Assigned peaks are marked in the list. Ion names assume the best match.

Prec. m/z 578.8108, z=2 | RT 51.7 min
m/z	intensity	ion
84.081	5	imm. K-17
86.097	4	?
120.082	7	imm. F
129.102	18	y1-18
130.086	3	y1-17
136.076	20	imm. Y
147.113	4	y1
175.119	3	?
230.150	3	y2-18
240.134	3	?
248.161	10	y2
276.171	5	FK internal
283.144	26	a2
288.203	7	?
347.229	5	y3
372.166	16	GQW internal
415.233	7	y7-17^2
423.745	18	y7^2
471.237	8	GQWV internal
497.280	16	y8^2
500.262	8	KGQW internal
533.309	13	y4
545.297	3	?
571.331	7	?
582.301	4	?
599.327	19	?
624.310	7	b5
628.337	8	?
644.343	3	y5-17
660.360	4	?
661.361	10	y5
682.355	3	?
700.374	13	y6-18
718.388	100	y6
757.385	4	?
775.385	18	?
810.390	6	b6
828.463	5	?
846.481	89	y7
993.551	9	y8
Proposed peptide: YFKGQWVTK, probability 0.99
PTMs: none
Calculated monoisotopic mass: 1155.6077 Da
Cleavages seen: 8 of 8
Observed mass: 1155.607 Da
Termini: one end was not made by the enzyme

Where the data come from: This one is from Mus musculus. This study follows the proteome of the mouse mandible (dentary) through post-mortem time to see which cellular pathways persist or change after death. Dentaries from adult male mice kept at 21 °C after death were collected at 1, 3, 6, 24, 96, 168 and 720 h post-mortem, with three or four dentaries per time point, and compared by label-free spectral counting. Sample conditions: strain: CBB6F1; material: mandible (dentary); genotype: wild type; treatment: post-mortem at 21 °C; time: 24 h post-mortem. The digest was prepared with trypsin. Mass spectrometer: Q Exactive.